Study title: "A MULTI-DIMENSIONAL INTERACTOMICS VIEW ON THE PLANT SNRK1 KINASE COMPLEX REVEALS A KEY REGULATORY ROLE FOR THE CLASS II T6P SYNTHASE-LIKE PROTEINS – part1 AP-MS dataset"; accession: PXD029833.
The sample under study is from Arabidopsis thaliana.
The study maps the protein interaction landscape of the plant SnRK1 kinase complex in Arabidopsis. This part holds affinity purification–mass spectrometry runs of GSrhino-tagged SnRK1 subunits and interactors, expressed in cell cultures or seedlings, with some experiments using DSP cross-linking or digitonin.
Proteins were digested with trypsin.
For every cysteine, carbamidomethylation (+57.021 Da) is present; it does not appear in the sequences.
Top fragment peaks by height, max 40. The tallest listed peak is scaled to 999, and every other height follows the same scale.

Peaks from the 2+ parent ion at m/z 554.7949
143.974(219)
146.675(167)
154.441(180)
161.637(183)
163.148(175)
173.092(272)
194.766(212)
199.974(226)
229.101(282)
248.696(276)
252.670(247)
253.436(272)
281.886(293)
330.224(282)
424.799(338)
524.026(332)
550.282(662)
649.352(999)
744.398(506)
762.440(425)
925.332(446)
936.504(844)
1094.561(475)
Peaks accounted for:
  550.282 y6
  649.352 y7 +V
  762.440 y8 +L
  936.504 y10 +SS
  173.092 b2 +AT
Best match: ATSSLVSAGSTK
Confidence: strong, 90%
Close rivals: n/a
Elemental formula: C45H81N13O19
Monoisotopic mass: 1107.5772 Da
Matched intensity: 39%
Taxon: Arabidopsis thaliana
Residues the ladder does not order: A1-T2, S7-K12